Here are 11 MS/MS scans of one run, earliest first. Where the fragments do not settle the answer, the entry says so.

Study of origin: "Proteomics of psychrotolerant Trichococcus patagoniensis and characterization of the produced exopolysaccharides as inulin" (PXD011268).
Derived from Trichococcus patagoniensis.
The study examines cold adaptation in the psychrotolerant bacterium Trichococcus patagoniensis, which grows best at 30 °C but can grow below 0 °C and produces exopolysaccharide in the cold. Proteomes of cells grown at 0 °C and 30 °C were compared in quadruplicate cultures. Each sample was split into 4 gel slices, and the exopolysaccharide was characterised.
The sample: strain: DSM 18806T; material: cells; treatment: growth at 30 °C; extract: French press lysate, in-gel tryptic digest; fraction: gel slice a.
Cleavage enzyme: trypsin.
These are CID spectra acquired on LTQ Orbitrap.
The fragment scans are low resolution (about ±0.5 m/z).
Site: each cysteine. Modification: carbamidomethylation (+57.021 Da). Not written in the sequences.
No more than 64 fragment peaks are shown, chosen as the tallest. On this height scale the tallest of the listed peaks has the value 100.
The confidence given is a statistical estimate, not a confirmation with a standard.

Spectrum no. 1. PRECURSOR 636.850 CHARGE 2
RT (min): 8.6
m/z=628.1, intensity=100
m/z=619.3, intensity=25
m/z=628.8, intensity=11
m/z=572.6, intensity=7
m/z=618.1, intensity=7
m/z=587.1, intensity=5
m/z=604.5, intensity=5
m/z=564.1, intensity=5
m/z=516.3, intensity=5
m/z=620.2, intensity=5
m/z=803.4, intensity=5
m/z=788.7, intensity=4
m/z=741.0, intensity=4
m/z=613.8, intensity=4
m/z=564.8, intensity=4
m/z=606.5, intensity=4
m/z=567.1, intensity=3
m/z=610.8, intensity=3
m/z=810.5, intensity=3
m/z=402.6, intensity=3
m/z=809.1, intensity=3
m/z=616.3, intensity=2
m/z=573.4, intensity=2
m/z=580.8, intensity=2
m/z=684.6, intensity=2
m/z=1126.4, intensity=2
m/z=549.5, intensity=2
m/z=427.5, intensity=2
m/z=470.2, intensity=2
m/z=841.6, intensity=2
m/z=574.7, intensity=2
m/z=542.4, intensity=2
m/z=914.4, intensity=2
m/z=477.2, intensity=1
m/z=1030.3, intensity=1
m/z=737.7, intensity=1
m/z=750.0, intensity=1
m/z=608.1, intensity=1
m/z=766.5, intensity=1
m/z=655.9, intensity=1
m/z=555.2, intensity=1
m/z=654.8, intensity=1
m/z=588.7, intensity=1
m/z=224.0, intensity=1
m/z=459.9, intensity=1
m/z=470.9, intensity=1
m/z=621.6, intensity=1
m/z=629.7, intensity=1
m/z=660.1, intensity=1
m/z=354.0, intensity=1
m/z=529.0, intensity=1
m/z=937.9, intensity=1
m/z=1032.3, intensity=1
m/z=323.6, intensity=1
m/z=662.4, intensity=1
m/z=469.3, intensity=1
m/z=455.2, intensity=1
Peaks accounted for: -
Proposed peptide: no reliable match
Precursor neutral mass: 1271.685 Da

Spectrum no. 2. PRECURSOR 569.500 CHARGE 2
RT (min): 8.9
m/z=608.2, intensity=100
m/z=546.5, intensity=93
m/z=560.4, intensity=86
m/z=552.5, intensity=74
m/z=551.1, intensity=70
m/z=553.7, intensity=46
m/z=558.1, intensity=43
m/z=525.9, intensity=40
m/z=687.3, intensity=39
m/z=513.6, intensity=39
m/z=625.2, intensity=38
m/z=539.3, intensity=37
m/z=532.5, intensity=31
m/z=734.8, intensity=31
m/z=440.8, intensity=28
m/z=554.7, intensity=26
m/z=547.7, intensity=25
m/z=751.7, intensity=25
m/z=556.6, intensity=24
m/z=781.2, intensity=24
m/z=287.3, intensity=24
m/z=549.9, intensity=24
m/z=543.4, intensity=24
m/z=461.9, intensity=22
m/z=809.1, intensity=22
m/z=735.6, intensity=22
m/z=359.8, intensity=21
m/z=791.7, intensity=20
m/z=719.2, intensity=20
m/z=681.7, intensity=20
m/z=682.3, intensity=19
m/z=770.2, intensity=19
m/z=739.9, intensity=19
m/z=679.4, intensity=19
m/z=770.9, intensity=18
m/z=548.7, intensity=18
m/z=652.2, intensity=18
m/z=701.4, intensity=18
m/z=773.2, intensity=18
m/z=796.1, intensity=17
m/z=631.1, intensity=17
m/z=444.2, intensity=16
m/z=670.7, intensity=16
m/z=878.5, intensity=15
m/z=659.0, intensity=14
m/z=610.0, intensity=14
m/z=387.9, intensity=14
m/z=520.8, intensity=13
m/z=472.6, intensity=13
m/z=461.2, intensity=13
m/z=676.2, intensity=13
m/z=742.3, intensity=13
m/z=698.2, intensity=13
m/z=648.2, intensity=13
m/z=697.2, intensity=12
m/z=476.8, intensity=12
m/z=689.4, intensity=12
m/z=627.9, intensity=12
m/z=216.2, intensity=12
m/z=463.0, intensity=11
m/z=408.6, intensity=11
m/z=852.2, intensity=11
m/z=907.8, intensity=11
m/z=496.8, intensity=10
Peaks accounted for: -
Proposed peptide: unassigned
Precursor neutral mass: 1136.985 Da

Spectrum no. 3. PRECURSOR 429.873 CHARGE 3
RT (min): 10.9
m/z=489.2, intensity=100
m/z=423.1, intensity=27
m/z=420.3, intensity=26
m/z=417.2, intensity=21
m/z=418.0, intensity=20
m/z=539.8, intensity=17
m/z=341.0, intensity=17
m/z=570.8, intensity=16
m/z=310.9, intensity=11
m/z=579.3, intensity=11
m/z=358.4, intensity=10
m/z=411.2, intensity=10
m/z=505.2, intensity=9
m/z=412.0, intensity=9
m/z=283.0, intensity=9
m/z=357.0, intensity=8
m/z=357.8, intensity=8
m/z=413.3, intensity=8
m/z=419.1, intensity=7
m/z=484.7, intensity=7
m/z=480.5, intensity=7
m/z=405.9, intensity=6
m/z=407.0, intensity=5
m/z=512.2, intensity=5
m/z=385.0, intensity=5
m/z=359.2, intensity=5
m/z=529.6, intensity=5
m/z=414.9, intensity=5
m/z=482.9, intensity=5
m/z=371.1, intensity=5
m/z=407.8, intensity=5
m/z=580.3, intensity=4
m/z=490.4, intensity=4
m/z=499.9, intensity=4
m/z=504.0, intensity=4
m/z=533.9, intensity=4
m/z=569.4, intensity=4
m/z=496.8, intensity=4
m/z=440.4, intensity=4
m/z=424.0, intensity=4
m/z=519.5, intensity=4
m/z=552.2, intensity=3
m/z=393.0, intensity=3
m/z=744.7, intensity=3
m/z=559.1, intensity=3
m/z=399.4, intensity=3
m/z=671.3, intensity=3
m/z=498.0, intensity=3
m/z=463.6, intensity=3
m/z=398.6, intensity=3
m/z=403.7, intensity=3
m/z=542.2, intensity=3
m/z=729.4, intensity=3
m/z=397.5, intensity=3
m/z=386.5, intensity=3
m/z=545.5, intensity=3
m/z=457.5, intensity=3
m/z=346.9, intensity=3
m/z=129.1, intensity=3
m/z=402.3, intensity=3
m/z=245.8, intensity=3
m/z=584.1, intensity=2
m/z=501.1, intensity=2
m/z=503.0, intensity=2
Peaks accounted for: -
Proposed peptide: unknown
Precursor neutral mass: 1286.597 Da

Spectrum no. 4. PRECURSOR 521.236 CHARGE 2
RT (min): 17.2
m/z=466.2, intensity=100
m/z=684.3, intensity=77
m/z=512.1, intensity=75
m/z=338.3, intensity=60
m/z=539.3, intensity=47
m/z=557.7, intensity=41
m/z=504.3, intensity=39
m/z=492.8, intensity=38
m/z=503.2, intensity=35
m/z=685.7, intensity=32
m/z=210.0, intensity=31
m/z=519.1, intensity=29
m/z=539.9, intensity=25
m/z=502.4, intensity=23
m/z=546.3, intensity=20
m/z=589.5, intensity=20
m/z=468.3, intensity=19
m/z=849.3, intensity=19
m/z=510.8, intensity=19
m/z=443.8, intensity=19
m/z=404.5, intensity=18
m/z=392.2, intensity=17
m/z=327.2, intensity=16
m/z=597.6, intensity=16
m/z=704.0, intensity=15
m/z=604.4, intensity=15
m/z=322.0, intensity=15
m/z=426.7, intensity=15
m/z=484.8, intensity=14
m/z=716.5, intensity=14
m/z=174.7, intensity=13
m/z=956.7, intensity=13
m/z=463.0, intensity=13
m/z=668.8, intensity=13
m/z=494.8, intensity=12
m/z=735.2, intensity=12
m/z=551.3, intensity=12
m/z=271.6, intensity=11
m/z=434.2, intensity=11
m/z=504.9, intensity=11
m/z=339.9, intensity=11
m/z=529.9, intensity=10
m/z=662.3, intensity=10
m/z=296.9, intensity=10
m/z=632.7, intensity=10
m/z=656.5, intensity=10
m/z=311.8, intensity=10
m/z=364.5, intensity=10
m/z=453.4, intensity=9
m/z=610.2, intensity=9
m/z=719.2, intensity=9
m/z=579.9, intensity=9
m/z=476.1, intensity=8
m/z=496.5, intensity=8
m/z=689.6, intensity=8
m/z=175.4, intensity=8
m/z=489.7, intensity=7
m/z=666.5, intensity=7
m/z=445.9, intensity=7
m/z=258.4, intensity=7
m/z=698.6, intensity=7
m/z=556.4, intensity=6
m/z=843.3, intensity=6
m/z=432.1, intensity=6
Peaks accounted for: 338.3 is y2+ | 466.2 is y3+ | 684.3 is y5+ | 392.2 is y6++ | 666.5 is y5-H2O+ | 849.3 is b7-H2O+ | 512.1 is prec-H2O++
Proposed peptide: EEVSMQYR
Posterior probability: 0.90
Calculated mass: 1040.4597 Da
Intensity explained: 29%
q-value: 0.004
Precursor neutral mass: 1040.457 Da

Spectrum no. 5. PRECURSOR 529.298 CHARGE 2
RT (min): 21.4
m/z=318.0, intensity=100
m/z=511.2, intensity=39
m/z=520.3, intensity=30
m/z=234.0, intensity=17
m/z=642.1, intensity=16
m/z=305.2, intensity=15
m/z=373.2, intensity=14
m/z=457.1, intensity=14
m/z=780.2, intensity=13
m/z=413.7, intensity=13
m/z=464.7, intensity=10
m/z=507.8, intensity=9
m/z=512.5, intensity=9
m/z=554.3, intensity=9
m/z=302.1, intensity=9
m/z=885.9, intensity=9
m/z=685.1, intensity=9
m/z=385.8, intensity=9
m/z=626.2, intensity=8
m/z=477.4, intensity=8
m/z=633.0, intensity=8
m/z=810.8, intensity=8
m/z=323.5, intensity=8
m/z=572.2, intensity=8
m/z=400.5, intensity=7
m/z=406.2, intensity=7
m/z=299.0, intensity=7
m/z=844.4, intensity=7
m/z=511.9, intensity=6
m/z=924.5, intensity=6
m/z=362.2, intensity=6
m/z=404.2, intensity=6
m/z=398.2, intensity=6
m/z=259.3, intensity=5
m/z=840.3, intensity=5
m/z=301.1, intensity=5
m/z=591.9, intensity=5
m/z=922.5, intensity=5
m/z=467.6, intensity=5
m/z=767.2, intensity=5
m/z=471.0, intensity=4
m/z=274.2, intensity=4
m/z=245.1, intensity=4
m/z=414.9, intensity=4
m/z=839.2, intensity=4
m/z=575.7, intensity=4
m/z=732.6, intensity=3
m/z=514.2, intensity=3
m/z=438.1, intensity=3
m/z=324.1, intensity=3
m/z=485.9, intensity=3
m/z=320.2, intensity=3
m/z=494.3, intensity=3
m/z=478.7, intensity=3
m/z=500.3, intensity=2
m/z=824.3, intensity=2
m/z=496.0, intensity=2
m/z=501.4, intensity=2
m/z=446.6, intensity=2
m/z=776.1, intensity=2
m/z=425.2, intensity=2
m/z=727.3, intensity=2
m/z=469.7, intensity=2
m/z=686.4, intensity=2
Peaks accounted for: 234.0 is y2+ | 305.2 is y3+ | 301.1 is b3+ | 398.2 is b4+ | 511.2 is b5+ | 824.3 is b8+ | 924.5 is y9-H2O+ | 494.3 is b5-NH3+ | 520.3 is prec-H2O++
Proposed peptide: DGKPIEIASK
Posterior probability: 0.45
Precursor neutral mass: 1056.581 Da

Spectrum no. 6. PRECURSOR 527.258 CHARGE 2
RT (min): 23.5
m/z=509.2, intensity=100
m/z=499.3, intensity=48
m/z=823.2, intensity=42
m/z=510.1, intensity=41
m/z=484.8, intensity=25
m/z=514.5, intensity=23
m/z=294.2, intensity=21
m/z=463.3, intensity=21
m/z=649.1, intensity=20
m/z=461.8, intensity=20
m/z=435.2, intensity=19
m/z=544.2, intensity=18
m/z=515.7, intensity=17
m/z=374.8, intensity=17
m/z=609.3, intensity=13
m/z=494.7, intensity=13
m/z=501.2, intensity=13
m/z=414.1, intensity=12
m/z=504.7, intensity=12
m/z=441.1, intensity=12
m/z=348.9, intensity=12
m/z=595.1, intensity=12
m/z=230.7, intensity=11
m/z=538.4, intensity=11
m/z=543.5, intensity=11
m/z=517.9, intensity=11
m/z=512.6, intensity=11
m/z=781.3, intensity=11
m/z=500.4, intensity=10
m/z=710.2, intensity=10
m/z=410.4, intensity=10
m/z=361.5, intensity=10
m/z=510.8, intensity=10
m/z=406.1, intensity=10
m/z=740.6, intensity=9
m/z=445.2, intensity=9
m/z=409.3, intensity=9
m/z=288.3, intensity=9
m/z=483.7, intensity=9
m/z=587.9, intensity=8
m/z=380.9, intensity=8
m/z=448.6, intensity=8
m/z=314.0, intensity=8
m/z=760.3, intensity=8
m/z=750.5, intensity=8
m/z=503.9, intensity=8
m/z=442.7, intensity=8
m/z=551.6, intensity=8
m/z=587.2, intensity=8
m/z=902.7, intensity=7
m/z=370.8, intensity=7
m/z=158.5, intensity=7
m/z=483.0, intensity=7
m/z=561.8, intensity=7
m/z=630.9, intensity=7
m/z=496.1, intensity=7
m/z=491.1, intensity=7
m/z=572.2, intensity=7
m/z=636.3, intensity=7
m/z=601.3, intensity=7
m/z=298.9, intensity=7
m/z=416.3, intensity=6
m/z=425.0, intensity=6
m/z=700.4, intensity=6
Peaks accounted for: 294.2 is y2+ | 409.3 is y3+ | 538.4 is y4+ | 609.3 is y5+ | 710.2 is y6+ | 823.2 is y7+ | 445.2 is b4+ | 760.3 is b7+
Proposed peptide: TELTAEDFK
Posterior probability: 0.90
Calculated mass: 1052.5026 Da
Intensity explained: 14%
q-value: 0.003
Precursor neutral mass: 1052.501 Da

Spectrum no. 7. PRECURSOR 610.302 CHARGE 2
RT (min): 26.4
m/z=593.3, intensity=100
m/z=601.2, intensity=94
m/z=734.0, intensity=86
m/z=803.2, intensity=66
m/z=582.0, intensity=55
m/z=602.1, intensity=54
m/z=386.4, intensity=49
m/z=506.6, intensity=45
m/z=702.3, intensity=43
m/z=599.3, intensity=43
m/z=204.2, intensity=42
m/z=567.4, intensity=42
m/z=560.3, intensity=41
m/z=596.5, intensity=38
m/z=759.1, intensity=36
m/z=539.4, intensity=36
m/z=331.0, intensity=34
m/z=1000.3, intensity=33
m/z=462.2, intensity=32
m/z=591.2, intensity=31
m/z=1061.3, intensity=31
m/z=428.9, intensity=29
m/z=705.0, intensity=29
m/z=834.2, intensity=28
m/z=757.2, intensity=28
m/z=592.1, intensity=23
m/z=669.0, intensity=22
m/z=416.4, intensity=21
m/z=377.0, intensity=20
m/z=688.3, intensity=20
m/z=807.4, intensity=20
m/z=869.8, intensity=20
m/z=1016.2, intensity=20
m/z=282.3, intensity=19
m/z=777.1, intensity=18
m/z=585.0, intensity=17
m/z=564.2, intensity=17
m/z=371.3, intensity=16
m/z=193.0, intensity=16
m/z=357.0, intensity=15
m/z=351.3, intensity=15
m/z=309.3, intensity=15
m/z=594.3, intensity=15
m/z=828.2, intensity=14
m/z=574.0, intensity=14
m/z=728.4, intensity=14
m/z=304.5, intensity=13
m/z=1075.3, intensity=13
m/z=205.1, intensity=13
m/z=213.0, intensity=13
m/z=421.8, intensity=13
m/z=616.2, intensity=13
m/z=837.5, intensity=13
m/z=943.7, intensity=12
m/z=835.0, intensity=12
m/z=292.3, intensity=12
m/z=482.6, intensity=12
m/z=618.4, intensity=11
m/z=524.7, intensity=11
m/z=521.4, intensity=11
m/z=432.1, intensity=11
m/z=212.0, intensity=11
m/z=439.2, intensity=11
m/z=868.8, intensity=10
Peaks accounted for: -
Proposed peptide: none found
Precursor neutral mass: 1218.589 Da

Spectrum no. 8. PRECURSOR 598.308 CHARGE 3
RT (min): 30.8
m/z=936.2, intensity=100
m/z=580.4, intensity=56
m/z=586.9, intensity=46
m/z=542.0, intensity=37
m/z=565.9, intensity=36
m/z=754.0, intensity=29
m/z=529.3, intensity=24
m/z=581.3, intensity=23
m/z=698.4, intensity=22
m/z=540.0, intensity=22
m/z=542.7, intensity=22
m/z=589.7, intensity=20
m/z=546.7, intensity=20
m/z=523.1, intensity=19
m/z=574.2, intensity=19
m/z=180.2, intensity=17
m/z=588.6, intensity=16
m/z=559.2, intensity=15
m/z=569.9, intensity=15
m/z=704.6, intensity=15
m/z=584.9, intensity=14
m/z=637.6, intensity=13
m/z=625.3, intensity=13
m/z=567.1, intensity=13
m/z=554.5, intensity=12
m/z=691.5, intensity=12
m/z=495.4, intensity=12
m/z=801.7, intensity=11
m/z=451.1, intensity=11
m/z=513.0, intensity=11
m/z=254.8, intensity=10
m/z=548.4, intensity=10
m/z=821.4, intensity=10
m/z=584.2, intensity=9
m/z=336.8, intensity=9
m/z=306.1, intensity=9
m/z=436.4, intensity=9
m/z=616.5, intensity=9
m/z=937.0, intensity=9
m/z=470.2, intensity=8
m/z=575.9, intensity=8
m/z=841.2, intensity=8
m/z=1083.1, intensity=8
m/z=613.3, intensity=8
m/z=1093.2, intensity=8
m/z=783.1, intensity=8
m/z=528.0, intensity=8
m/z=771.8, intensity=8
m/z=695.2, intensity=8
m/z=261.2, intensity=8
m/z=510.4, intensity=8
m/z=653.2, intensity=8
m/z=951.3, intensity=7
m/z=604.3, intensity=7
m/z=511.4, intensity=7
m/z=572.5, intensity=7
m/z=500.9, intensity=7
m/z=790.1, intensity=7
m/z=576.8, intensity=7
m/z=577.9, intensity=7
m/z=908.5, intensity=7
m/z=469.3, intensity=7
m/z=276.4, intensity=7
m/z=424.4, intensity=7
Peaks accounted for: -
Proposed peptide: no peptide assigned
Precursor neutral mass: 1791.902 Da

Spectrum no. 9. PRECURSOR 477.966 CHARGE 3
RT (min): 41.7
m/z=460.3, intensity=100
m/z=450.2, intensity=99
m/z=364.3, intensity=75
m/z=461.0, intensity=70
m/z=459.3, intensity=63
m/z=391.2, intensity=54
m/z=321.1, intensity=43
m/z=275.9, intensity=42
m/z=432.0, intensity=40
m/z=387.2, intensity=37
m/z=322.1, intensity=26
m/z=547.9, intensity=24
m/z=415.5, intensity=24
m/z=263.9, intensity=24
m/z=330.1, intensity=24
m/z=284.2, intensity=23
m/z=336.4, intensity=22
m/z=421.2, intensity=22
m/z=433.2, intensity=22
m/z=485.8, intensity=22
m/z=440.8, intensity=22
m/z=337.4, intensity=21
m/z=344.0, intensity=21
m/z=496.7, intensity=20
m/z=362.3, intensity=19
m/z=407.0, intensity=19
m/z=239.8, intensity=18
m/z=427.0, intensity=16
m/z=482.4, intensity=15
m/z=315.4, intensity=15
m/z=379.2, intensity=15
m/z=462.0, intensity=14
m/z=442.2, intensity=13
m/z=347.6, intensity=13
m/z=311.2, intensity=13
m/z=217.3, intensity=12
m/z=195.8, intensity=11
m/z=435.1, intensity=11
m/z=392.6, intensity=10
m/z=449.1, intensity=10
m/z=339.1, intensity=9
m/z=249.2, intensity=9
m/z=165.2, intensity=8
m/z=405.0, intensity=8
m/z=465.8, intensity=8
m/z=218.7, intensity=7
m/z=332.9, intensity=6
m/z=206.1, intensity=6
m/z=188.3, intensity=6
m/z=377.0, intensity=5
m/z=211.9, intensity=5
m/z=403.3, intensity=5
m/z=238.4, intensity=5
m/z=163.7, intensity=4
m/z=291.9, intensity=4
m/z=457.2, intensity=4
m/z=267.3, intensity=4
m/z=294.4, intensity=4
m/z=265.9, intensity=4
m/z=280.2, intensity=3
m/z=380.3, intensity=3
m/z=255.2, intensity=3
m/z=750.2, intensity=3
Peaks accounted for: -
Proposed peptide: not identified
Precursor neutral mass: 1430.876 Da

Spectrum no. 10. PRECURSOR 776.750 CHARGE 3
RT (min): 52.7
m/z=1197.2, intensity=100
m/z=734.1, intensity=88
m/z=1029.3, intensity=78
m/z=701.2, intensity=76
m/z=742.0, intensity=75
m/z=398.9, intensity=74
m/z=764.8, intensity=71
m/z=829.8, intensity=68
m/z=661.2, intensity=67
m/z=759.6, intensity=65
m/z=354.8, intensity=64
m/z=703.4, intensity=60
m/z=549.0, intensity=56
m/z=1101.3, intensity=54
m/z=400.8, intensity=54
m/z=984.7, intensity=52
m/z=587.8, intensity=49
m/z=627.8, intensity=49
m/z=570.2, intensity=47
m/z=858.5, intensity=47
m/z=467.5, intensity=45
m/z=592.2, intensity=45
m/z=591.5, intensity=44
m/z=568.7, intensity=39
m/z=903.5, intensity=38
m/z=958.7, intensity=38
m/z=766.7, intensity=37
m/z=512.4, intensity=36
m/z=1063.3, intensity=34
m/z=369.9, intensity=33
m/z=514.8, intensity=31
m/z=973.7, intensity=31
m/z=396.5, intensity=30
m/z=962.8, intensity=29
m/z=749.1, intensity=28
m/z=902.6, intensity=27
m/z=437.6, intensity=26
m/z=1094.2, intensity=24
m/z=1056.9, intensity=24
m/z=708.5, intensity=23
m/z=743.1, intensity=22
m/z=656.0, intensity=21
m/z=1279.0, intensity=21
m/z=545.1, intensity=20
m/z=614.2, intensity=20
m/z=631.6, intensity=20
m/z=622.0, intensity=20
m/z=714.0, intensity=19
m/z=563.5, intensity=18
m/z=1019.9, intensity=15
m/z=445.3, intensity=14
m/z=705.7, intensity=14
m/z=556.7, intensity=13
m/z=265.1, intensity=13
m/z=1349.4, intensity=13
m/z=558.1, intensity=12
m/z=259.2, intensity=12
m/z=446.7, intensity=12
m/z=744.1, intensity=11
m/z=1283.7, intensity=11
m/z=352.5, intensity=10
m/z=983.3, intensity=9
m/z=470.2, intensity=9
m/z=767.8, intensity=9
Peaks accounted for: 703.4 is y6+ | 352.5 is y6++ | 903.5 is y8+ | 614.2 is y11++ | 973.7 is b9+ | 749.1 is b14++ | 656.0 is b12-H2O++ | 1063.3 is b19++ or y19++
Proposed peptide: TTKDLDTVVKNLPAEQEEIGK
Posterior probability: 0.30
Close rivals: EKGLAPFAEWLLAGPTGGSVEAK, probability 0.05
The fragments do not clearly separate these candidates.
Precursor neutral mass: 2327.228 Da

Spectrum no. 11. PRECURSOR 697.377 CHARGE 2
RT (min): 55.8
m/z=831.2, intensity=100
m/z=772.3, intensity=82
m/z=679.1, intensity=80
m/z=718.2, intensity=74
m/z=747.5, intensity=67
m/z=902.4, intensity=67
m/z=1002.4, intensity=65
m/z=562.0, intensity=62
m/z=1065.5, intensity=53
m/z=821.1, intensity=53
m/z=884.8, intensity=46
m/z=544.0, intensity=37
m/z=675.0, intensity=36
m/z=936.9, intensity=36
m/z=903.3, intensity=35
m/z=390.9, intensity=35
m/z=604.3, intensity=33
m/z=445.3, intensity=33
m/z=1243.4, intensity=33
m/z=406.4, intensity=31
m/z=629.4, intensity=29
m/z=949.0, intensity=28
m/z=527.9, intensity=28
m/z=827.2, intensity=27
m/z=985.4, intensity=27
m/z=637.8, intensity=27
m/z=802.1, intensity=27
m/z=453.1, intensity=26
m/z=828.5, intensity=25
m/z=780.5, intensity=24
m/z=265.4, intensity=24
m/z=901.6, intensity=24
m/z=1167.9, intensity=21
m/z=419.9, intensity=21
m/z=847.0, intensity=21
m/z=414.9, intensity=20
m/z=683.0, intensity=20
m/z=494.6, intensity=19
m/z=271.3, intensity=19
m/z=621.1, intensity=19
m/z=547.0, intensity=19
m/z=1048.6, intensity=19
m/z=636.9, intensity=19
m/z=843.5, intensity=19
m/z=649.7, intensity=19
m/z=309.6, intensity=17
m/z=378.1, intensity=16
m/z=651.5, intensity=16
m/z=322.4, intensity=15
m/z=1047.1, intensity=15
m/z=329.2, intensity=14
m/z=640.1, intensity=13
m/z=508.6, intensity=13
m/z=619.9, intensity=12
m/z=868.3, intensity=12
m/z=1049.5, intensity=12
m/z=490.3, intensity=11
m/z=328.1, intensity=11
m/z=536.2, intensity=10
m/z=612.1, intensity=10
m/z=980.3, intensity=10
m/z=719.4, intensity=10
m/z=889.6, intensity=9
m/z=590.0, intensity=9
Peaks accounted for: -
Proposed peptide: no peptide assigned
Precursor neutral mass: 1392.739 Da